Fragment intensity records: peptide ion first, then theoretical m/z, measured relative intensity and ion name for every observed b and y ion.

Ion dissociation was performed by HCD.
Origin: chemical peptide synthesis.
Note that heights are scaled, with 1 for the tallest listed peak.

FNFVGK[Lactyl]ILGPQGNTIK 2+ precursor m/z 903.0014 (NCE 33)
Masse 147.113 Int. 0.05 y1
Masse 260.197 Int. 0.03 y2
Masse 262.119 Int. 1.00 b2
Masse 361.245 Int. 0.05 y3
Masse 409.187 Int. 0.42 b3
Masse 475.287 Int. 0.05 y4
Masse 508.255 Int. 0.04 b4
Masse 532.309 Int. 0.15 y5
Masse 565.277 Int. 0.04 b5
Masse 660.367 Int. 0.02 y6
Masse 757.420 Int. 0.32 y7
Masse 765.393 Int. 0.07 b6
Masse 814.442 Int. 0.84 y8
Masse 878.477 Int. 0.02 b7
Masse 927.526 Int. 0.56 y9
Masse 991.561 Int. 0.02 b8
Masse 1040.610 Int. 0.27 y10
Masse 1240.726 Int. 0.07 y11
Masse 1297.747 Int. 0.42 y12
Masse 1396.816 Int. 0.09 y13
Masse 1543.884 Int. 0.02 y14

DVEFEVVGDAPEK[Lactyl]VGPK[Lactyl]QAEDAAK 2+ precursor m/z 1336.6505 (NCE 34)
Masse 147.113 Int. 0.07 y1
Masse 215.103 Int. 0.18 b2
Masse 289.187 Int. 0.06 y3
Masse 344.145 Int. 0.32 b3
Masse 404.214 Int. 0.09 y4
Masse 491.214 Int. 0.24 b4
Masse 533.257 Int. 0.11 y5
Masse 604.294 Int. 0.16 y6
Masse 620.256 Int. 0.49 b5
Masse 719.325 Int. 0.33 b6
Masse 732.352 Int. 0.10 y7
Masse 818.393 Int. 0.06 b7
Masse 1029.521 Int. 0.29 y9
Masse 1086.543 Int. 1.00 y10
Masse 1185.611 Int. 0.22 y11
Masse 1385.727 Int. 0.08 y12
Masse 1611.822 Int. 0.46 y14
Masse 1682.859 Int. 0.15 y15
Masse 1854.908 Int. 0.13 y17

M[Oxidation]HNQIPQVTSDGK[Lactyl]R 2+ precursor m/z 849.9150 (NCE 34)
Masse 175.119 Int. 0.06 y1
Masse 285.102 Int. 0.23 b2
Masse 399.145 Int. 0.10 b3
Masse 432.257 Int. 0.27 y3
Masse 527.203 Int. 0.22 b4
Masse 634.315 Int. 0.03 y5
Masse 640.287 Int. 0.14 b5
Masse 735.363 Int. 0.07 y6
Masse 834.432 Int. 0.03 y7
Masse 1059.543 Int. 1.00 y9
Masse 1172.627 Int. 0.12 y10
Masse 1300.686 Int. 0.08 y11
Masse 1414.729 Int. 0.14 y12

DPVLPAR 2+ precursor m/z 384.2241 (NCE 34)
Masse 175.119 Int. 0.98 y1
Masse 213.087 Int. 0.29 b2
Masse 246.156 Int. 0.08 y2
Masse 312.155 Int. 0.20 b3
Masse 326.711 Int. 0.04 y6 2+
Masse 343.209 Int. 1.00 y3
Masse 456.293 Int. 0.93 y4
Masse 555.361 Int. 0.75 y5
Masse 652.414 Int. 0.04 y6

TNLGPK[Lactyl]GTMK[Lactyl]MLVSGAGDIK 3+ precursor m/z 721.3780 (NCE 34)
Masse 147.113 Int. 0.19 y1
Masse 216.098 Int. 0.34 b2
Masse 260.197 Int. 0.32 y2
Masse 329.182 Int. 0.12 b3
Masse 375.224 Int. 0.05 y3
Masse 386.203 Int. 0.10 b4
Masse 432.245 Int. 0.13 y4
Masse 483.256 Int. 0.02 b5
Masse 503.282 Int. 0.07 y5
Masse 560.304 Int. 0.44 y6
Masse 586.803 Int. 0.08 b10 2+
Masse 647.336 Int. 1.00 y7
Masse 661.346 Int. 0.09 y12 2+
Masse 683.372 Int. 0.10 b6
Masse 740.394 Int. 0.09 b7
Masse 746.404 Int. 0.68 y8
Masse 841.441 Int. 0.06 b8
Masse 859.488 Int. 0.36 y9
Masse 888.965 Int. 0.02 y16 2+
Masse 972.482 Int. 0.14 b9
Masse 990.529 Int. 0.47 y10
Masse 1172.598 Int. 0.16 b10
Masse 1190.645 Int. 0.09 y11
Masse 1303.638 Int. 0.07 b11
Masse 1479.755 Int. 0.05 y14

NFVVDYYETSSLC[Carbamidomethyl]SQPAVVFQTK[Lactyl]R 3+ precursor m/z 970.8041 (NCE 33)
Masse 175.119 Int. 0.07 y1
Masse 262.119 Int. 0.22 b2
Masse 361.187 Int. 0.29 b3
Masse 375.235 Int. 0.03 y2
Masse 460.255 Int. 0.03 b4
Masse 476.283 Int. 0.07 y3
Masse 559.322 Int. 0.06 y9 2+
Masse 575.282 Int. 0.03 b5
Masse 604.341 Int. 0.10 y4
Masse 738.346 Int. 0.05 b6
Masse 751.410 Int. 0.30 y5
Masse 850.478 Int. 0.36 y6
Masse 901.409 Int. 0.03 b7
Masse 949.547 Int. 0.17 y7
Masse 1020.584 Int. 0.10 y8
Masse 1030.452 Int. 0.04 b8
Masse 1117.636 Int. 1.00 y9
Masse 1131.499 Int. 0.02 b9
Masse 1218.531 Int. 0.01 b10
Masse 1245.695 Int. 0.05 y10
Masse 1305.563 Int. 0.01 b11
Masse 1332.727 Int. 0.10 y11